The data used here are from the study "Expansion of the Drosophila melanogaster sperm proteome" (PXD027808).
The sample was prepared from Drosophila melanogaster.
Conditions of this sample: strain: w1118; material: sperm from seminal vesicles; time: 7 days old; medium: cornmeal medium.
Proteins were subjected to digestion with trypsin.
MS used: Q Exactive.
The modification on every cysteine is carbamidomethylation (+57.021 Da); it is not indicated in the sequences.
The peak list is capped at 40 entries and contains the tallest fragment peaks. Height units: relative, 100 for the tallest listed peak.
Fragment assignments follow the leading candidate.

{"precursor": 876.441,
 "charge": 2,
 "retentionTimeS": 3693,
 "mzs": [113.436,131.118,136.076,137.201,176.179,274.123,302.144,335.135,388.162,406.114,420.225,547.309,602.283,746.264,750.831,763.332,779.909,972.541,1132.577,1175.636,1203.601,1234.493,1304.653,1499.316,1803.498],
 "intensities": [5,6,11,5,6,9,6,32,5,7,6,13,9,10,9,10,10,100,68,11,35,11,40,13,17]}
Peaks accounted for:
136.076 → Y immonium
335.135 → b3
547.309 → y5
602.283 → b6-H2O
972.541 → y9
1132.577 → y10
1203.601 → y11
1304.653 → y12
Top hit: YGNLTACPTNLGTTLR - high, 90%
Monoisotopic mass: 1750.8672 Da
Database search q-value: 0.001
Taxon: Drosophila melanogaster
Observed mass: 1750.867 Da
Residues the ladder does not order: Y1-N3, P8-L11, G12-R16